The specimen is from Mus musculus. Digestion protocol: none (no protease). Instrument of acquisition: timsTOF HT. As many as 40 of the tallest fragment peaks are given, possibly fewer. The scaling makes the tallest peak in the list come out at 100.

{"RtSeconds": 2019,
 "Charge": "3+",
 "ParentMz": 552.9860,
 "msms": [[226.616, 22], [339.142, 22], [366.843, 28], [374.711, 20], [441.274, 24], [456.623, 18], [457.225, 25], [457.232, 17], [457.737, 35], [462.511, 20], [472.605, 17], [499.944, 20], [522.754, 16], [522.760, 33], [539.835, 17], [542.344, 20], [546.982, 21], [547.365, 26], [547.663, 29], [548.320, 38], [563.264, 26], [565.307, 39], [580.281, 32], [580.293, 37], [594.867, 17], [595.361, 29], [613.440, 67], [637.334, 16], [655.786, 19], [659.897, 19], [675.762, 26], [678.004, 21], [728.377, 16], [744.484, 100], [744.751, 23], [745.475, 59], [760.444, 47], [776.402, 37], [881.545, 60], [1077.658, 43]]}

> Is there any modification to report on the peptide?
None to report.

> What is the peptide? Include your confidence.
HSNLQPVHMILVLR (99%)

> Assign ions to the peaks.
y5+ (613.440) | y6+ (744.484) | y7+ (881.545) | y7++ (441.274) | y9+ (1077.658) | y11++ (659.897) | y13++ (760.444) | b3+ (339.142) | b4++ (226.616) | b5+ (580.281) | b7+ (776.402) | b8++ (457.232) | b9++ (522.754) | b5-NH3+ (563.264) | p-H2O+++ (546.982)

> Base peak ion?
It is y6+ at m/z 744.484: the last 6 residues (MILVLR), charge 1+.

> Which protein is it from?
Coatomer subunit alpha (Copa, Q8CIE6), residues 1093 to 1106.

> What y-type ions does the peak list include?
y5, y6, y7, y9, y11 and y13.

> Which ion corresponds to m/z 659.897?
m/z 659.897, ion y11++, the last 11 residues (LQPVHMILVLR), charge 2+.